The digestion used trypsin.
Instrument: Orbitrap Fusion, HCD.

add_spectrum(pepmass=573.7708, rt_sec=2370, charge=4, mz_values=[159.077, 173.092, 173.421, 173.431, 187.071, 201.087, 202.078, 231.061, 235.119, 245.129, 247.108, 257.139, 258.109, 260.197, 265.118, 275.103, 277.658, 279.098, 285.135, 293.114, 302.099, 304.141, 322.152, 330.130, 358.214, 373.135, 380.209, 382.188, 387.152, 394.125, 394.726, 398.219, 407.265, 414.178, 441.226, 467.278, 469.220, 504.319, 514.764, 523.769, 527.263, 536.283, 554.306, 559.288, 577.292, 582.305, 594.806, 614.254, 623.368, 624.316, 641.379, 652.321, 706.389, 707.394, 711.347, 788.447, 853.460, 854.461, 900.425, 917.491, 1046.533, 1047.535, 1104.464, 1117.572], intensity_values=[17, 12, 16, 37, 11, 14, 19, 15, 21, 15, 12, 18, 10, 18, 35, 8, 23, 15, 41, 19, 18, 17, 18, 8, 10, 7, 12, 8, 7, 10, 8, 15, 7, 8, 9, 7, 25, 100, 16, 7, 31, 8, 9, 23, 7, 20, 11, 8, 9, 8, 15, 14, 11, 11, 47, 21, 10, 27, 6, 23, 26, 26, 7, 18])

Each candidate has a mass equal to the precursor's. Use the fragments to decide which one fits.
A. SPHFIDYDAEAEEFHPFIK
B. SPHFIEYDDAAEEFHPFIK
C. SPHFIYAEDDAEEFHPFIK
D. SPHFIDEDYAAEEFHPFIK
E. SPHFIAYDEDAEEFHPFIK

Best fit: B
Per candidate, the matched b and y ions number 14 for A, 18 for B, 14 for C, 16 for D and 14 for E.

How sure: near certain, 99%
Annotation:
159.077: DA-CO internal
173.092: AE-CO internal
187.071: DA internal
201.087: AE internal
231.061: DD internal
235.119: PH internal
245.129: PF internal
257.139: HF-CO internal
258.109: DAA internal
260.197: y2
265.118: EY-CO internal
275.103: EY-H2O internal
279.098: YD internal
285.135: HF internal
293.114: EY internal
302.099: DDA internal
304.141: b3-H2O
322.152: b3
330.130: AEE internal
358.214: PFI internal
373.135: DDAA internal
382.188: PHF internal
387.152: DAAE internal
394.125: YDD internal
394.726: y6++
398.219: HFI internal
407.265: y3
414.178: EFH internal
441.226: a4
469.220: b4
504.319: y4
514.764: y8-H2O++
523.769: y8++
527.263: HFIE internal
554.306: a5
559.288: y9++
582.305: b5
594.806: y10++
624.316: PHFIE internal
641.379: y5
652.321: y11++
711.347: b6
788.447: y6
917.491: y7
1046.533: y8
1047.535: y8 isotope
1104.464: b9
1117.572: y9